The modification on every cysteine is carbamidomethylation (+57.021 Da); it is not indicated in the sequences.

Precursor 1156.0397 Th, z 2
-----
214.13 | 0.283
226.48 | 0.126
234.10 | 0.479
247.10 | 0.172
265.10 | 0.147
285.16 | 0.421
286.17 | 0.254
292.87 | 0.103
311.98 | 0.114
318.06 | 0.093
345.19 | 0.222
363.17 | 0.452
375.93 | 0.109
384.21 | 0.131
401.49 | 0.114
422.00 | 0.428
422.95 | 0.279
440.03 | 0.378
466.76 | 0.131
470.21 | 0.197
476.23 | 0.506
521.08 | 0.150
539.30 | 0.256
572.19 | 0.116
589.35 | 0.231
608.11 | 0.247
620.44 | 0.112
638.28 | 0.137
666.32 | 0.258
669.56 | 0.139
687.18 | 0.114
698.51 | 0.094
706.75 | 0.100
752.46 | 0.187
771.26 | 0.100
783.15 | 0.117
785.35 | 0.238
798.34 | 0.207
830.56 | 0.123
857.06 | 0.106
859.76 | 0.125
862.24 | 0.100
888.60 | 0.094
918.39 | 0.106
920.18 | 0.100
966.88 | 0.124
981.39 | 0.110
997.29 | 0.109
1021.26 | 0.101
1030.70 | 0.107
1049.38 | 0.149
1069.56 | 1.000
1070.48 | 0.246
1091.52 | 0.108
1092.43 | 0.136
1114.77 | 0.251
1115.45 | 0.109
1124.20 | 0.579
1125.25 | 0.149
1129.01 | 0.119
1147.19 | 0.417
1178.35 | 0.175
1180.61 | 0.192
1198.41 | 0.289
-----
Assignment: EYM(ox)VSTKEEEPGYYLLESK - 99%
Formula: C103H155N21O37S; Precursor error: +1.5 ppm; Backbone bonds with an ion: 9 of 18; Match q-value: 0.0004; Protein match: Putative lipoprotein YvcA (yvcA, O06965); Position in protein: 60-78; Species: Bacillus subtilis; Measured neutral mass: 2310.065 Da; Order taken from the database: Y2-M3, S5-E10, P11-Y13, S18-K19
Fragment annotation:
-----
214.13 | 0.283 (n/a)
226.48 | 0.126 (n/a)
234.10 | 0.479 (y2+)
247.10 | 0.172 (n/a)
265.10 | 0.147 (a2+)
285.16 | 0.421 (n/a)
286.17 | 0.254 (n/a)
292.87 | 0.103 (n/a)
311.98 | 0.114 (n/a)
318.06 | 0.093 (n/a)
345.19 | 0.222 (y3-H2O+)
363.17 | 0.452 (y3+)
375.93 | 0.109 (n/a)
384.21 | 0.131 (n/a)
401.49 | 0.114 (n/a)
422.00 | 0.428 (n/a)
422.95 | 0.279 (n/a)
440.03 | 0.378 (b3+)
466.76 | 0.131 (n/a)
470.21 | 0.197 (n/a)
476.23 | 0.506 (y4+)
521.08 | 0.150 (n/a)
539.30 | 0.256 (b4+)
572.19 | 0.116 (n/a)
589.35 | 0.231 (y5+)
608.11 | 0.247 (n/a)
620.44 | 0.112 (n/a)
638.28 | 0.137 (n/a)
666.32 | 0.258 (n/a)
669.56 | 0.139 (n/a)
687.18 | 0.114 (n/a)
698.51 | 0.094 (n/a)
706.75 | 0.100 (n/a)
752.46 | 0.187 (y6+)
771.26 | 0.100 (n/a)
783.15 | 0.117 (n/a)
785.35 | 0.238 (n/a)
798.34 | 0.207 (n/a)
830.56 | 0.123 (n/a)
857.06 | 0.106 (n/a)
859.76 | 0.125 (n/a)
862.24 | 0.100 (n/a)
888.60 | 0.094 (n/a)
918.39 | 0.106 (n/a)
920.18 | 0.100 (n/a)
966.88 | 0.124 (n/a)
981.39 | 0.110 (n/a)
997.29 | 0.109 (n/a)
1021.26 | 0.101 (n/a)
1030.70 | 0.107 (n/a)
1049.38 | 0.149 (n/a)
1069.56 | 1.000 (y9+)
1070.48 | 0.246 (y9+ isotope)
1091.52 | 0.108 (y18++)
1092.43 | 0.136 (n/a)
1114.77 | 0.251 (n/a)
1115.45 | 0.109 (n/a)
1124.20 | 0.579 (n/a)
1125.25 | 0.149 (n/a)
1129.01 | 0.119 (n/a)
1147.19 | 0.417 (precursor-H2O++)
1178.35 | 0.175 (n/a)
1180.61 | 0.192 (y10-H2O+)
1198.41 | 0.289 (n/a)
-----

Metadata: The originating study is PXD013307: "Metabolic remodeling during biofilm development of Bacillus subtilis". This one is from Bacillus subtilis subsp. subtilis NCIB 3610 = ATCC 6051 = DSM 10. Sample conditions: strain: NCIB 3610; material: pellicle biofilm cells; time: 28 h. The digesting enzyme was trypsin. These are HCD spectra. Fragments were measured at unit resolution, so match them within 0.5 m/z.